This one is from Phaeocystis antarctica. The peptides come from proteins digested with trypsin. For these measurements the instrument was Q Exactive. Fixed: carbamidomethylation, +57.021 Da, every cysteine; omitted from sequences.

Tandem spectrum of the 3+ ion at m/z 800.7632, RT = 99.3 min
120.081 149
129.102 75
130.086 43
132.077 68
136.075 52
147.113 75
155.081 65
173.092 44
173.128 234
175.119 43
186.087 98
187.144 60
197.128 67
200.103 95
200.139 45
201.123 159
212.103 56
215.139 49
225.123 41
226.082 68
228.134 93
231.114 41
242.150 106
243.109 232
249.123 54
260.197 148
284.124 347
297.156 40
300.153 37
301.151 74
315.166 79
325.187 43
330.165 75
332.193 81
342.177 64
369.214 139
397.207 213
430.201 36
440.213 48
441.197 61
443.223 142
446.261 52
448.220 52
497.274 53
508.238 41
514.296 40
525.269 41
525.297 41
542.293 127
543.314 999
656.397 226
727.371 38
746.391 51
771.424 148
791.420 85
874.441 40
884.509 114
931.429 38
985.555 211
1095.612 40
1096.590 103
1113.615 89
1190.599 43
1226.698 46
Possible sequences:
  SLNQVGQFTAQIQTLDIPGEIK: almost certain, 99%
Modified residues: none | Formula: C106H174N28O35 | Calculated mass: 2399.2696 Da | Mass error: -0.8 ppm | Explained intensity: 83% | Backbone bonds with an ion: 16 of 21 | Protein's organism: Phaeocystis antarctica | Order not shown by the fragments: S1-L2, G6-Q7, T9-Q11, G19-E20
Labelled peaks:
ion	m/z
immonium F	120.081
y1-H2O	129.102
y1-NH3	130.086
y1	147.113
internal PG	155.081
internal TA	173.092
a2	173.128
internal GQ	186.087
internal TL-CO	187.144
internal TL-H2O	197.128
internal AQ	200.103
internal LN-CO	200.139
b2	201.123
internal TL	215.139
internal LN	228.134
internal FT-H2O	231.114
internal QI	242.150
internal NQ	243.109
internal FT	249.123
y2	260.197
internal PGE	284.124
b3-H2O	297.156
internal GEI	300.153
internal TAQ	301.151
b3	315.166
internal TLD	330.165
internal NQV	342.177
internal IPGE	397.207
b4	443.223
y4	446.261
internal QFTA	448.220
a5	514.296
b5-NH3	525.269
b5	542.293
y5	543.314
y6	656.397
b7	727.371
y7	771.424
b8	874.441
y8	884.509
y9	985.555
y10-H2O	1095.612
y10-NH3	1096.590
y10	1113.615
y11	1226.698